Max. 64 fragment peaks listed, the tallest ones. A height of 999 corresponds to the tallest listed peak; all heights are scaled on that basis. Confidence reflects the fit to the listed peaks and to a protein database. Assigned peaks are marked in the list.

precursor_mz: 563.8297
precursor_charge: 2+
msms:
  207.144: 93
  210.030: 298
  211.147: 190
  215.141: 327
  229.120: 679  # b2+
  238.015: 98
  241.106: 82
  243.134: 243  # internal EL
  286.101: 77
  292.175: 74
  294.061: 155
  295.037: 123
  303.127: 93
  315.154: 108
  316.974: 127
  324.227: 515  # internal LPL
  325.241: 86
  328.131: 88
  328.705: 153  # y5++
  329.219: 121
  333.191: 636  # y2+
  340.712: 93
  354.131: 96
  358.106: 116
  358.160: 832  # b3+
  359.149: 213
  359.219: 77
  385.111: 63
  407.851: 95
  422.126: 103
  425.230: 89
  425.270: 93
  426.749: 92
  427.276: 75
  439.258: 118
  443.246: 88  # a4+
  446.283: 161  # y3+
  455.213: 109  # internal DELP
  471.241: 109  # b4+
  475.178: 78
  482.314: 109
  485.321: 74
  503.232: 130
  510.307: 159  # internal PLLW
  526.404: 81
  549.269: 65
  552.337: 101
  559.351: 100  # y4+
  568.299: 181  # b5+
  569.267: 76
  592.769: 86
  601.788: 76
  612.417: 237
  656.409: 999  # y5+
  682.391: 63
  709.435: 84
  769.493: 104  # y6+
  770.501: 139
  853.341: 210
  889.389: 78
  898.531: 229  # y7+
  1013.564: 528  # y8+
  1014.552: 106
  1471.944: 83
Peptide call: IDELPLLWK
Assignment confidence: 99%
Not ruled out: nothing close
PTMs: none
Formula: C55H87N11O14
Calculated monoisotopic mass: 1125.6434 Da
Explained intensity: 52%
Bond coverage: 7 of 8
Protein match: Mitochondrial COX1 translation regulator PET309 (PET309, P32522)

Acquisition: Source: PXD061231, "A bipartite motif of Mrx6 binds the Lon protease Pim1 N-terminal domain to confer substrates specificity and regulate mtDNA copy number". The analysed material came from Saccharomyces cerevisiae. Conditions of this sample: material: mitochondria. Protein digestion was performed with trypsin. The data come from impact II. Fragment m/z values are singly charged equivalents where a charge could be assigned, and as recorded otherwise.